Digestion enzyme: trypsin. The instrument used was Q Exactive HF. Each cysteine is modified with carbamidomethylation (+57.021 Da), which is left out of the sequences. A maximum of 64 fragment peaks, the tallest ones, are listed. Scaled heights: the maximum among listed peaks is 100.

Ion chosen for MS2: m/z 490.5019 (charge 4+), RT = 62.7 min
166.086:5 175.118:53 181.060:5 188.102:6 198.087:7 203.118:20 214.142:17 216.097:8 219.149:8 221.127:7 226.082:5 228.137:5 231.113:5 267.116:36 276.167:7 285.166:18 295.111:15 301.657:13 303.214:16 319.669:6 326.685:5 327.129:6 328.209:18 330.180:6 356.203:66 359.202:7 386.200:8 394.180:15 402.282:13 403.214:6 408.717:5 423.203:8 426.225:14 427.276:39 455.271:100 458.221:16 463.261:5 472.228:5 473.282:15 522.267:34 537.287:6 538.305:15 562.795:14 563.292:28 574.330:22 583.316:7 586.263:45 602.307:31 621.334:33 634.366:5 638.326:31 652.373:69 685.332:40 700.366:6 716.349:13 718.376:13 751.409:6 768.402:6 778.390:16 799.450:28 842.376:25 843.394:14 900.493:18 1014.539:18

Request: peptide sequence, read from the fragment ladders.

The neutral mass is 1957.978 Da for the 4+ precursor at m/z 490.5019.

For the y series, read from the C-terminus and start from water plus a proton (19.018):
y1 175.118: +156.100 = R
y2 303.214: +128.096 = K
y3 402.282: +99.068 = V
y5 652.373: +250.091 = maybe S + Y; order not shown
y6 799.450: +147.077 = F
y7 900.493: +101.043 = T
y8 1014.539: +114.046 = N
How far from the last y ion to MH+? 944.45 = a gap, not read here

From a start of one proton (1.007), the b ions read from the N-terminal end:
b2 285.166: +284.159 = maybe Q + R; order not shown
b3 356.203: +71.037 = A
b4 455.271: +99.068 = V
b5 602.307: +147.036 = M(+15.99)
b6 716.349: +114.042 = N

The complement of y 1014.539 lies 229.11 from b 716.349: maybe Q + T; order not shown

From these steps alone: [gap 284.159]AVM(ox)N[gap 229.11]NTF[gap 250.091]VKR.

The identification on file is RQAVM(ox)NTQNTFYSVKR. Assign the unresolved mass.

284.159 Da is RQ, whose residues add up to 284.160.
229.11 Da is TQ, whose residues add up to 229.106.
250.091 Da is YS, whose residues add up to 250.095.
The peptide's calculated mass is 1957.979 Da.

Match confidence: 0.99
Assignments: [(455.27, "b4"), (652.37, "y5"), (356.20, "b3"), (175.12, "y1"), (427.28, "a4"), (602.31, "b5"), (799.45, "y6"), (563.29, "y9-NH3²⁺"), (285.17, "b2"), (328.21, "a3"), (900.49, "y7"), (1014.54, "y8"), (303.21, "y2"), (538.31, "b5-CH4SO"), (562.80, "y9-H2O²⁺"), (402.28, "y3"), (716.35, "b6"), (301.66, "b5²⁺"), (216.10, "NT internal"), (198.09, "NT-H2O internal"), (188.10, "NT-CO internal"), (228.14, "b4²⁺"), (634.37, "y5-H2O")]